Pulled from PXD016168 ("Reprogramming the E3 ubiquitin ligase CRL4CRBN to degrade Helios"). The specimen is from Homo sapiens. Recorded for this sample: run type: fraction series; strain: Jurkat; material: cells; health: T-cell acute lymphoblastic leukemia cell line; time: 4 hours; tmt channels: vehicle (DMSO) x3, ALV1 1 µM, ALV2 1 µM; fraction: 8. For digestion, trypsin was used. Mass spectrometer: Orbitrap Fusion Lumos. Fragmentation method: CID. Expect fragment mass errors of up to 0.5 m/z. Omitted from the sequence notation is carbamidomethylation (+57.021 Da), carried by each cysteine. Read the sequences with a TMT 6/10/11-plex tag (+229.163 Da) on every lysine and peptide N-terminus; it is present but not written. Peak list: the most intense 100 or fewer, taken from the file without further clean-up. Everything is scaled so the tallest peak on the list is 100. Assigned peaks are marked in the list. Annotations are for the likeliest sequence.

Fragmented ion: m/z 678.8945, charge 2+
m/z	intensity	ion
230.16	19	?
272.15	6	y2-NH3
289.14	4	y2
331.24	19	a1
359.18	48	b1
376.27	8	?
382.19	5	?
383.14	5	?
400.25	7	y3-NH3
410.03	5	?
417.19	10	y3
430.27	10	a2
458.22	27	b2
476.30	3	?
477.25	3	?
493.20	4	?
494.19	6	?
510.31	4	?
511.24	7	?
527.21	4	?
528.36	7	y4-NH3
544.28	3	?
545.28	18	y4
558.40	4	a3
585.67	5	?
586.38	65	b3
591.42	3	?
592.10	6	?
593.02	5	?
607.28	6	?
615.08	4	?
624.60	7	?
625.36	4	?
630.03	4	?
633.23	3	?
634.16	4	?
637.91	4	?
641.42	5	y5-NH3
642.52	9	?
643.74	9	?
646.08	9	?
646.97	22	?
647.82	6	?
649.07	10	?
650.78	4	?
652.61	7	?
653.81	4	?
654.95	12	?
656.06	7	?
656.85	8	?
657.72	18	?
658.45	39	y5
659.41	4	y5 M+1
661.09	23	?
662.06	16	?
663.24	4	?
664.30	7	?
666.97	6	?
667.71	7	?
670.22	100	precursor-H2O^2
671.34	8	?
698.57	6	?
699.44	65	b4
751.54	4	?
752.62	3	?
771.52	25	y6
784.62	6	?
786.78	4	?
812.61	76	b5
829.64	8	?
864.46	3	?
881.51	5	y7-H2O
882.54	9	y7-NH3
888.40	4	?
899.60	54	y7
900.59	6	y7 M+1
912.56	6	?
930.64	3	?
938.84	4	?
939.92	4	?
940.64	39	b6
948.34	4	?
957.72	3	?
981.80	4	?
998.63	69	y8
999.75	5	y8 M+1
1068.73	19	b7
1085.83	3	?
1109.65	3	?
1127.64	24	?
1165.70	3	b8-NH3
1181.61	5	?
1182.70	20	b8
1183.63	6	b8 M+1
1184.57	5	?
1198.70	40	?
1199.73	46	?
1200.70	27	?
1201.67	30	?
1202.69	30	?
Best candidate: EVQILQQNR [99%]
Mods: only the fixed ones; Calculated monoisotopic mass: 1355.7724 Da; Intensity explained: 56%; Protein's organism: Homo sapiens; Residues whose order the peaks leave open: none